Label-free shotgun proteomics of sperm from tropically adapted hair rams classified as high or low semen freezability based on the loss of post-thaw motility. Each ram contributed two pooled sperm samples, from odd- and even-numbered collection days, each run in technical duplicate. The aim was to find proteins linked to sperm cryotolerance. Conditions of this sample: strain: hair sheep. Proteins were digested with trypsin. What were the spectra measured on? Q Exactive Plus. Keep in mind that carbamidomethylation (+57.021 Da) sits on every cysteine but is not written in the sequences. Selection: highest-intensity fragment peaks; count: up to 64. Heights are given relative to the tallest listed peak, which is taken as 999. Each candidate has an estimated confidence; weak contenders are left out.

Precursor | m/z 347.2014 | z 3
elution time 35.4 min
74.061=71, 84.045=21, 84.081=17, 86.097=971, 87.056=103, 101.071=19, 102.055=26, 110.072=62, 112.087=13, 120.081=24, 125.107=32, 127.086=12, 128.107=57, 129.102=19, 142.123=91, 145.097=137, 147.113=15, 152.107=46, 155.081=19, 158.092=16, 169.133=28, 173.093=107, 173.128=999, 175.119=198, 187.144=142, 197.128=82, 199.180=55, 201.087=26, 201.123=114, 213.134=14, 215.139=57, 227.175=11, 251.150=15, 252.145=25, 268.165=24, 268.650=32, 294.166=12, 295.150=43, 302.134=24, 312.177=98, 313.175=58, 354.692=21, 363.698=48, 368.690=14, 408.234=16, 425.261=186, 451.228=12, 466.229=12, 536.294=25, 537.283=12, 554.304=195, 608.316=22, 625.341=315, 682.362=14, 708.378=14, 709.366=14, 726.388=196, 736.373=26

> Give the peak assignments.
ion	m/z
y1	175.119
y2	312.177
y3	425.261
y3++	213.134
y4	554.304
y5	625.341
y5++	313.175
y6	726.388
y6++	363.698
b2	201.123
y1-NH3	158.092
y2-H2O	294.166
y2-NH3	295.150
y3-NH3	408.234
y4-H2O	536.294
y4-NH3	537.283
y4-H2O++	268.650
y5-NH3	608.316
y6-H2O	708.378
y6-NH3	709.366
y6-H2O++	354.692
a2	173.128
TA-CO internal	145.097
TA-H2O internal	155.081
TA internal	173.093
LT-CO internal	187.144
LT-H2O internal	197.128
LL-CO internal	199.180
AE internal	201.087
LT internal	215.139
LL internal	227.175
LH internal	251.150
TAE internal	302.134
AELH internal	451.228
imm T	74.061
imm E-H2O	84.045
imm L/I	86.097
imm E	102.055
imm H	110.072
imm R-NH3	112.087

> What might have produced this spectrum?
SLLTAELHR
Assignment confidence: confident
Lower-ranked matches: none

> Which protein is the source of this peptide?
Golgi associated RAB2 interactor family member 3 (GARIN3, A0AC11CAZ1), residues 201 to 209.